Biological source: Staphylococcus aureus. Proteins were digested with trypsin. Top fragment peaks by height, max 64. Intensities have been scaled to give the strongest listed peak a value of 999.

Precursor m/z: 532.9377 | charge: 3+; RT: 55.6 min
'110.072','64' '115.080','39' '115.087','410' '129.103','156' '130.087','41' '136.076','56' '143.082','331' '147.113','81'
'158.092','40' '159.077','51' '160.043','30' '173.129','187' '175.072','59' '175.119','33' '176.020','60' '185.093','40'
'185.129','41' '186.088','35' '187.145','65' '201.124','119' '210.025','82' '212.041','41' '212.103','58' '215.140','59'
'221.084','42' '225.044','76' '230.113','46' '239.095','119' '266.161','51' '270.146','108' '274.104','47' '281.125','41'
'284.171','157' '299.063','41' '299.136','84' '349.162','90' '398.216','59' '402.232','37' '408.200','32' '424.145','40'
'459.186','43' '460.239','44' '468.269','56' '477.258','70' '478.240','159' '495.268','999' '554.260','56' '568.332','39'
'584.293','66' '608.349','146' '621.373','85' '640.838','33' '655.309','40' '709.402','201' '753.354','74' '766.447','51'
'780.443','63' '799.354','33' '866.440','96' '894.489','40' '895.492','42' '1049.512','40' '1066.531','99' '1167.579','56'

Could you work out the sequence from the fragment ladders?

Neutral mass 1595.791 Da (precursor m/z 532.9377, 3+).

We read the y series from the C-terminus, starting from water plus a proton (19.018):
y1 147.113: +128.095 = K
y2 284.171: +137.058 = H
y3 398.216: +114.045 = N
y4 495.268: +97.052 = P
y5 608.349: +113.081 = L/I
y6 709.402: +101.053 = T
y7 780.443: +71.041 = A
y8 894.489: +114.046 = N
y10 1066.531: +172.042 = tentatively D + G, order unknown
y11 1167.579: +101.048 = T
Step from the final y ion to the whole peptide (MH+): 429.22 = a stretch of undetermined residues

Series: b; read from: N-terminus; start: a proton (1.007):
b2 143.082: +142.075 = a gap consistent with A + A
b3 230.113: +87.031 = S

From b 230.113, y 1167.579 and the neutral mass: 200.11 = tentatively L/I + S, or T + V, order unknown

Together the steps give <142.075>S<200.11>T<172.042>NATLPNHK, with each open stretch written as its mass. Read L as L or I.

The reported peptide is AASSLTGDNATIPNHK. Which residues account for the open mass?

142.075 Da is AA, whose residues add up to 142.074.
200.11 Da is SL, whose residues add up to 200.116.
172.042 Da is GD, whose residues add up to 172.048.
Calculated mass 1595.790 Da; observed 1595.791 Da.

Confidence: near certain, 99%
Assigned peaks: 495.27 -> y4, 115.09 -> a2, 143.08 -> b2, 709.40 -> y6, 173.13 -> internal SL-CO, 478.24 -> y4-NH3, 284.17 -> y2, 129.10 -> y1-H2O, 608.35 -> y5, 201.12 -> internal SL, 1066.53 -> y10, 349.16 -> internal PNH, 299.14 -> b4-H2O, 147.11 -> y1, 477.26 -> y4-H2O, 584.29 -> y11 2+, 187.15 -> internal LT-CO, 110.07 -> H immonium, 780.44 -> y7, 398.22 -> y3, 175.07 -> internal SS, 215.14 -> internal LT, 212.10 -> b3-H2O, 1167.58 -> y11, 159.08 -> internal AS, 266.16 -> y2-H2O, 274.10 -> internal TGD, 230.11 -> b3, 895.49 -> y8 13C, 130.09 -> y1-NH3, 1049.51 -> y10-NH3, 894.49 -> y8, 158.09 -> internal NA-CO, 186.09 -> internal NA, 799.35 -> b9-H2O, 640.84 -> y12 2+